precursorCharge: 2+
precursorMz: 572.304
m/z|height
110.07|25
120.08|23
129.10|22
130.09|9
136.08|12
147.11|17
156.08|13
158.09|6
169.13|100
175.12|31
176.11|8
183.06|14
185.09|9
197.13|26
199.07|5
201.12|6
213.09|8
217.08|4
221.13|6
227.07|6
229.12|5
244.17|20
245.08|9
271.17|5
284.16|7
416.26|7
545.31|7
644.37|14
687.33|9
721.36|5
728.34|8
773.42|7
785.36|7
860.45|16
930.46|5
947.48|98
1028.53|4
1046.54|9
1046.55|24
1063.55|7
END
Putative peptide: PVSSEVEQIR 0.99
Elemental formula: C48H82N14O18
Calculated mass: 1142.5932 Da
Backbone bonds with an ion: 8 of 9
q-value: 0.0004
Ion assignments:
y(1)-NH3: 158.09
a(2): 169.13
y(1): 175.12
b(2): 197.13
SE-H2O internal: 199.07
EV-CO internal: 201.12
SE internal: 217.08
EV internal: 229.12
y(2)-NH3: 271.17
b(3): 284.16
y(3): 416.26
y(4): 545.31
y(5): 644.37
b(7): 728.34
y(6): 773.42
y(7): 860.45
y(8)-NH3: 930.46
y(8): 947.48
y(9)-H2O: 1028.53
y(9): 1046.55

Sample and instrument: Species listed for the study: Spodoptera frugiperda and Trichoplusia ni. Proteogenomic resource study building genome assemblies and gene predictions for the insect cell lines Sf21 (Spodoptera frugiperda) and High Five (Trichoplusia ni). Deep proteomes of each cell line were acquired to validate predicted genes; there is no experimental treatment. Conditions of this sample: strain: Sf21; material: cells; extract: tryptic peptides, high pH reversed-phase prefractionated; method: MaxQuant Andromeda peak list, HCD FTMS. Digestion protease: trypsin. Peaks come from MaxQuant's processed lists, in which most multiply charged fragments are given as 1+.